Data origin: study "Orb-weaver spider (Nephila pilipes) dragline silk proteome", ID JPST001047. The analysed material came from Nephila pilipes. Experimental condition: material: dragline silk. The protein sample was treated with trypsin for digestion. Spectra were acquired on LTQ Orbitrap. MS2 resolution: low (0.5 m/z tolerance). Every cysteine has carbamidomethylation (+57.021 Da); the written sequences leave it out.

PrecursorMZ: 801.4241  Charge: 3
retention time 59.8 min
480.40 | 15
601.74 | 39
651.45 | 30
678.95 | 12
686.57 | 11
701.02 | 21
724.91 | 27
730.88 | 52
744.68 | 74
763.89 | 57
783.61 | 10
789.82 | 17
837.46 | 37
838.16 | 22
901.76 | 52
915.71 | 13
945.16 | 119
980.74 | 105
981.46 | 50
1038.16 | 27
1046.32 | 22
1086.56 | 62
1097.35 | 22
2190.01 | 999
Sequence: LVN(deam)DASQSVSVVRPGSPIDVYAK (possible, 60%); alternatively LVNDASQ(deam)SVSVVRPGSPIDVYAK (unlikely, 35%)
Neutral mass: 2401.250 Da
Fragment ions for the leading candidate: y4+ = 480.40, y12++ = 651.45, y13++ = 701.02, y14++ = 744.68, y16++ = 837.46, y17++ = 901.76, y18++ = 945.16, y19++ = 980.74, y20++ = 1038.16, y21+ = 2190.01, y21+++ = 730.88, y22+++ = 763.89, b9+ = 915.71, y21-H2O++ = 1086.56, y21-H2O+++ = 724.91